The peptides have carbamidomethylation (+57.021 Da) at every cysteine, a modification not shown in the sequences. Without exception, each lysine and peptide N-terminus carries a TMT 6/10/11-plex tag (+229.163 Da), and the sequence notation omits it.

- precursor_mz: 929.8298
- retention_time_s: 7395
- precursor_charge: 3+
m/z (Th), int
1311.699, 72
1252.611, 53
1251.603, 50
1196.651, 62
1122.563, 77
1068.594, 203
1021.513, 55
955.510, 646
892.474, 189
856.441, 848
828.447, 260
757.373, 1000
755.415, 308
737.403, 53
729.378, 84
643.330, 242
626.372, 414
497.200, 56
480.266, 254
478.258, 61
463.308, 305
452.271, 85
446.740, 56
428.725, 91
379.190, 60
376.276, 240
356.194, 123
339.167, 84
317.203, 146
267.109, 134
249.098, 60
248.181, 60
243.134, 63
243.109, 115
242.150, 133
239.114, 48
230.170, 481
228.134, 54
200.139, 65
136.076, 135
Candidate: SYYNVVLQNILETEHEYSK
Certainty: 99%
Close rivals: n/a
Chemical formula: C121[13C]8H197N27[15N]2O39; Theoretical neutral mass: 2786.4533 Da; Matched intensity: 94%; Backbone bonds with an ion: 16 of 18; Protein's organism: Mus musculus
Peak labels: imm. Y 136.076 | internal-NI-CO 200.139 | internal-NI 228.134 | intact tag 230.170 | internal-EH-CO 239.114 | internal-LQ 242.150 | internal-QN 243.109 | internal-LE 243.134 | internal-EH-H2O 249.098 | internal-EH 267.109 | b1 317.203 | internal-LQN 356.194 | y1 376.276 | y5^2 446.740 | a2 452.271 | y2 463.308 | b2 480.266 | internal-ETEH 497.200 | y3 626.372 | b3 643.330 | a4 729.378 | y4-H2O 737.403 | y4 755.415 | b4 757.373 | a5 828.447 | b5 856.441 | y5 892.474 | b6 955.510 | y6 1021.513 | b7 1068.594 | y7 1122.563 | b8 1196.651 | y8 1251.603 | y8 iso1 1252.611

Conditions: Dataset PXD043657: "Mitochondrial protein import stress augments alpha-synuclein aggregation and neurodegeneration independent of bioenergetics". Source species: Mus musculus. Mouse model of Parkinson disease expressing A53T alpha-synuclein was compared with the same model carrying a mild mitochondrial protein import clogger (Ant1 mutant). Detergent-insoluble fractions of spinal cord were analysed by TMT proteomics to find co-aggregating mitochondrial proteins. Recorded for this sample: material: spinal cord, Triton X-100 insoluble fraction; extract: 0.5% Triton X-100 insoluble fraction. Enzymatic digestion was performed using trypsin. Instrument used: Orbitrap Fusion Lumos.